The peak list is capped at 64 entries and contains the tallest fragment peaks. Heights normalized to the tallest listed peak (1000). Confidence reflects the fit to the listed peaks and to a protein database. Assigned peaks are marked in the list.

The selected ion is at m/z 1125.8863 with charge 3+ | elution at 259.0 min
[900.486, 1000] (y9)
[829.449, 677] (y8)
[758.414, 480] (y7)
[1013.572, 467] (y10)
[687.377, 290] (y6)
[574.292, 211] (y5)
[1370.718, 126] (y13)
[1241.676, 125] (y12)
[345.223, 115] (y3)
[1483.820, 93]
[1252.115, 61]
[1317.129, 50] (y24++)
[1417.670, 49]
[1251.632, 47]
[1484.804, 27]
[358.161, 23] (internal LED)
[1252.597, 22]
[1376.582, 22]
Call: VSIDQSLMSTDEDDKEVLEDLIAAALNDAVR
Conf.: 0.90
PTMs: none; Error: -0.8 ppm; Matched intensity: 92%; Backbone bonds with an ion: 10 of 30; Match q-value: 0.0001; Organism: Pseudomonas putida; Neutral mass: 3374.637 Da; Order not fixed by the main ion series: V1-L7, M8-L18, D20-L21, N27-D28, A29-R31

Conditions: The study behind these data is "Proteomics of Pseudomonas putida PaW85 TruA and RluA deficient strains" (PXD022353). Organism of origin: Pseudomonas putida KT2440. Sample details: strain: PaW85 (KT2440 isogenic); material: whole cells; genotype: wild type; medium: M9 glucose + casamino acids; time: mid-log phase. The peptides come from proteins digested with trypsin. The instrument in this experiment was LTQ Orbitrap XL.